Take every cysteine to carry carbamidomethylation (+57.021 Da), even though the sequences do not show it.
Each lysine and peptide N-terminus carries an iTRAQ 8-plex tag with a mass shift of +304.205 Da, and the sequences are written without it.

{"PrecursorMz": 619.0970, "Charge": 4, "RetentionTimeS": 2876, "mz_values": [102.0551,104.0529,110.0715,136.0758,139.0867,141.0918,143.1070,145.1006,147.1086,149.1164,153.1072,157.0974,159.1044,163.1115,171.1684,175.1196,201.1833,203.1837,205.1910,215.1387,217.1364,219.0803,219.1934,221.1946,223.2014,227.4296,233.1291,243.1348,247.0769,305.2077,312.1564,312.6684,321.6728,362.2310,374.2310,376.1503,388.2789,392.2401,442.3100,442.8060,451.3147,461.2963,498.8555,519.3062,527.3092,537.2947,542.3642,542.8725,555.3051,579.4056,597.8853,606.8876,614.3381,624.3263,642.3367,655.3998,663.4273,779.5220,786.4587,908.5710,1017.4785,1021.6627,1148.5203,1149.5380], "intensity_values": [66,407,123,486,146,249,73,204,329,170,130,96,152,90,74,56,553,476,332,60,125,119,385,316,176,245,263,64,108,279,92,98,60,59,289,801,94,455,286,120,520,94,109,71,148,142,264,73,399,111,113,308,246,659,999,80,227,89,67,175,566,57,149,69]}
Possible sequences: {"SYSPYDMLESIKK": "99%"}
Precursor error: -4.6 ppm
Bonds covered: 11 of 12
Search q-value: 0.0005
Measured neutral mass: 2472.359 Da
Fragment annotation: 451.3147: y1, 442.3100: y2(2+), 498.8555: y3(2+), 542.3642: y4(2+), 606.8876: y5(2+), 663.4273: y6(2+), 786.4587: y8(2+), 392.2401: b1, 555.3051: b2, 642.3367: b3, 1017.4785: b6, 1148.5203: b7, 597.8853: y5-H2O(2+), 537.2947: b2-H2O, 624.3263: b3-H2O, 527.3092: a2, 614.3381: a3, 376.1503: int(PYD), 102.0551: imm. E, 104.0529: imm. M, 136.0758: imm. Y, 305.2077: tag ion

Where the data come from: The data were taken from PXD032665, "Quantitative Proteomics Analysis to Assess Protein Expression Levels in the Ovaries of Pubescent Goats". The specimen is from Capra hircus. Conditions of this sample: strain: Anhui white goat; material: ovary; itraq mix: prepubertal and pubertal ovaries. The protease here was trypsin. Data acquired on Q Exactive HF.